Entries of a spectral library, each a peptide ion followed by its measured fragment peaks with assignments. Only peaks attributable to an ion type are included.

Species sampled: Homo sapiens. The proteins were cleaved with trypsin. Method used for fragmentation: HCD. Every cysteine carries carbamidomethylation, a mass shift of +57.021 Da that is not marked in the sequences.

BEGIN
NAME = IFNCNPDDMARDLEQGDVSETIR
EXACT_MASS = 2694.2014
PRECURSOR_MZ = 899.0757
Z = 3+
m/z;int;assignment
101.071;1;imm. Q
120.081;34;imm. F
133.043;4;imm. C(cam)
175.119;7;y1
233.165;49;a2
247.086;3;internal-NC-CO
261.160;27;b2
262.119;9;internal-FN
275.081;21;internal-NC
375.202;14;b3
389.122;7;internal-NCN
389.250;5;y3
422.149;4;internal-FNC
493.749;3;y9-H2O++
502.760;1;y9++
507.240;1;a4
518.292;2;y4
535.232;5;b4
536.190;1;internal-FNCN
558.267;5;y10-H2O++
605.328;10;y5
621.281;2;a5
632.255;3;b5-NH3
649.275;7;b5
704.395;20;y6
725.296;2;b12++
759.381;2;y13++
759.876;2;y13++ isotope
794.900;4;y14++
819.419;5;y7
860.422;14;y15++
860.922;18;y15++ isotope
876.441;17;y8
893.389;2;prec-NH3+++
893.731;4;prec-NH3+++ isotope
917.933;15;y16++
975.450;7;y17++
1004.504;14;y9
1014.972;6;y18-H2O++
1023.976;100;y18++
1072.488;7;y19-NH3++
1080.994;29;y19++
1081.497;47;y19++ isotope
1133.542;9;y10
1152.485;4;y20-NH3++
1161.010;23;y20++
1209.523;7;y21-NH3++
1218.037;40;y21++
1246.614;3;y11
1283.043;1;y22-NH3++
1283.536;3;y22-NH3++ isotope
1291.579;9;y22++
1292.073;15;y22++ isotope
1361.642;3;y12
END
Match probability: 0.99